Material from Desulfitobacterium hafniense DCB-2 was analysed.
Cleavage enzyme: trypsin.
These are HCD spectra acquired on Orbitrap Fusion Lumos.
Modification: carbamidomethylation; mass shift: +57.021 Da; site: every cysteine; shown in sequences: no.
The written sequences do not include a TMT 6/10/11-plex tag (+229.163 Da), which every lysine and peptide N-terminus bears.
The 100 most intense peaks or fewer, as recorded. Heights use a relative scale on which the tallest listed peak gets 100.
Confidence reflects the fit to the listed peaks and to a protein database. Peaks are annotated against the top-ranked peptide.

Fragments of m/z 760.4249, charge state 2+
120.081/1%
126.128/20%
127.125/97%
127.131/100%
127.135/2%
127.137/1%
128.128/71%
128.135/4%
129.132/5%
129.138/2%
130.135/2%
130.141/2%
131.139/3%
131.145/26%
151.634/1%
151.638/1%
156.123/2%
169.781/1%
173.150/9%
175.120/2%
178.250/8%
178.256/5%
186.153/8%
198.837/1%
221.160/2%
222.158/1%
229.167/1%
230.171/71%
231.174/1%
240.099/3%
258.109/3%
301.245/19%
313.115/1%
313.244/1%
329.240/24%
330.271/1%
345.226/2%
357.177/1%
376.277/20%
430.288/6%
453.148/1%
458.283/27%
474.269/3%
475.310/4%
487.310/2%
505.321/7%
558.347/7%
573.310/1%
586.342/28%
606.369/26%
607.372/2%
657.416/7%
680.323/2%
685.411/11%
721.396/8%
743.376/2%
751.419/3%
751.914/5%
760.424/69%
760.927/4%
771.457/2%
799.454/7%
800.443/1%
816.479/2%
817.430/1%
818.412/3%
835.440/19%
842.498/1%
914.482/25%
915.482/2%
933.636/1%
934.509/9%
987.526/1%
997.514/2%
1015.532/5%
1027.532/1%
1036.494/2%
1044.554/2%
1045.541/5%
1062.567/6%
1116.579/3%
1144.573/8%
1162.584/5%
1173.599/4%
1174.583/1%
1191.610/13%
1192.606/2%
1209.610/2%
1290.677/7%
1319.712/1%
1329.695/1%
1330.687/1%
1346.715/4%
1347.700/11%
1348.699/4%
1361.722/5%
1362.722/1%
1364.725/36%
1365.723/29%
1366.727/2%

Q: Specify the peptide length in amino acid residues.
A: A total of 9 residues.

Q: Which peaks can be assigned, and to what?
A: 376.277 -> y1; 505.321 -> y2; 606.369 -> y3; 721.396 -> y4; 835.440 -> y5; 934.509 -> y6; 1062.567 -> y7; 1191.610 -> y8; 329.240 -> b1; 458.283 -> b2; 586.342 -> b3; 685.411 -> b4; 799.454 -> b5; 914.482 -> b6; 1015.532 -> b7; 1144.573 -> b8; 487.310 -> y2-H2O; 817.430 -> y5-H2O; 818.412 -> y5-NH3; 1044.554 -> y7-H2O; 1045.541 -> y7-NH3; 1173.599 -> y8-H2O; 1174.583 -> y8-NH3; 997.514 -> b7-H2O; 301.245 -> a1; 430.288 -> a2; 558.347 -> a3; 657.416 -> a4; 771.457 -> a5; 1116.579 -> a8; 751.419 -> precursor-H2O++; 751.914 -> precursor-NH3++; 760.424 -> precursor++; 240.099 -> internal-EQ-H2O; 258.109 -> internal-EQ; 357.177 -> internal-EQV; 230.171 -> cleaved tag; 126.128 -> reporter ion; 127.125 -> reporter ion; 127.131 -> reporter ion; 127.135 -> reporter ion; 127.137 -> reporter ion; 128.128 -> reporter ion; 128.135 -> reporter ion; 129.132 -> reporter ion; 129.138 -> reporter ion; 130.135 -> reporter ion; 130.141 -> reporter ion; 131.139 -> reporter ion; 131.145 -> reporter ion; 231.174 -> cleaved tag M+1; 607.372 -> y3 M+1; 760.927 -> precursor++ M+1; 915.482 -> b6 M+1; 1192.606 -> y8 M+1

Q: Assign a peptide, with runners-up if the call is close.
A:
#1 VEQVNDTEK, probability 99%

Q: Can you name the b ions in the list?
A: b1, b2, b3, b4, b5, b6, b7 and b8.